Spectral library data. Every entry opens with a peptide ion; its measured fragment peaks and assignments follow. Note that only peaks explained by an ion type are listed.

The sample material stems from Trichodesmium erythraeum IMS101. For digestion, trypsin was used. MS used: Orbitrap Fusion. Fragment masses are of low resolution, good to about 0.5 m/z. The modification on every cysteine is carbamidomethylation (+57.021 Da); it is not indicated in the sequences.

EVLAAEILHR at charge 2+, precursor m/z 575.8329
157.07 15 <y1-H2O+>
175.09 31 <y1+>
201.08 75 <a2+>
211.12 8 <b2-H2O+>
229.08 31 <b2+>
312.15 12 <y2+>
314.15 7 <a3+>
324.18 19 <b3-H2O+>
342.17 15 <b3+>
385.20 11 <a4+>
395.17 11 <b4-H2O+>
405.23 13 <y7++>
413.08 7 <b4+>
425.21 21 <y3+>
426.22 9 <y3+ M+1>
461.76 7 <y8++>
538.28 33 <y4+>
539.20 8 <y4+ M+1>
667.36 28 <y5+>
720.38 14 <y6-H2O+>
738.41 78 <y6+>
739.36 40 <y6+ M+1>
791.36 8 <y7-H2O+>
809.38 100 <y7+>
810.43 35 <y7+ M+1>
905.45 7 <y8-NH3+>
922.47 62 <y8+>
923.43 30 <y8+ M+1>
Match confidence: 0.99